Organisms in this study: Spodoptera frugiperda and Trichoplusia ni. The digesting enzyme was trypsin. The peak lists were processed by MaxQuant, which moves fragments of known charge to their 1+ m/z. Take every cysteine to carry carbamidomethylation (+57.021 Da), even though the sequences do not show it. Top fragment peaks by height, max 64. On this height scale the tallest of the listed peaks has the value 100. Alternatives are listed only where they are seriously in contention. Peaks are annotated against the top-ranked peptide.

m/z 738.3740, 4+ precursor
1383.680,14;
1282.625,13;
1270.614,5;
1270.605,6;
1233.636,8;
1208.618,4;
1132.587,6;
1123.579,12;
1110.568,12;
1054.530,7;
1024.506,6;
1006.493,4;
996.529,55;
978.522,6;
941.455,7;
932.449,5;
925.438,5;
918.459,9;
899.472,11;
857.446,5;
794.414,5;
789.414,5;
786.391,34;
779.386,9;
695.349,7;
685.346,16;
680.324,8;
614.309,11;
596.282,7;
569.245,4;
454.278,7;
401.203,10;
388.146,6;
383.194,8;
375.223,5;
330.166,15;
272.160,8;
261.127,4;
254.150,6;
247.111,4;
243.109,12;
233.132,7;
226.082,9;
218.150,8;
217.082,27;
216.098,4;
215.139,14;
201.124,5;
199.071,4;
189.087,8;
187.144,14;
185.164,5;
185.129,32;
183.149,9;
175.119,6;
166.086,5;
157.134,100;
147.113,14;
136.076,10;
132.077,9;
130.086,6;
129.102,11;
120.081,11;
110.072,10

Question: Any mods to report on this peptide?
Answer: Yes. Modification(s): oxidation on M14.

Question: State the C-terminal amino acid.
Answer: Lysine (K)

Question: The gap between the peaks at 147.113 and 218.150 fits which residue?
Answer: Between the peaks lies a gap of 71.037, matching alanine (A), for which the residue mass is 71.037.

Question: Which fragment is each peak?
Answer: {"157.13": "a2", "996.53": "y9", "786.39": "y7", "185.13": "b2", "217.08": "int SE", "685.35": "y6", "330.17": "int ISE", "187.14": "int IT-CO", "1383.68": "y13", "215.14": "int IT", "147.11": "y1", "1282.63": "y12", "1110.57": "y10", "614.31": "y5", "899.47": "y8", "129.10": "y1-H2O", "110.07": "Imm-H", "401.20": "b4", "218.15": "y2", "383.19": "b4-H2O", "189.09": "int SE-CO", "272.16": "b3", "233.13": "int M(+15.99)I-CO", "454.28": "y4", "130.09": "y1-NH3", "1024.51": "y19-H2O^2", "254.15": "b3-H2O", "388.15": "int TGDN", "978.52": "y9-H2O", "201.12": "y2-NH3", "261.13": "int M(+15.99)I", "1208.62": "b12", "199.07": "int SE-H2O", "247.11": "int VM(+15.99)"}

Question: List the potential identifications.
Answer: AISEIVNASHSVVM(+15.99)ITGDNPLTACHVAK 99%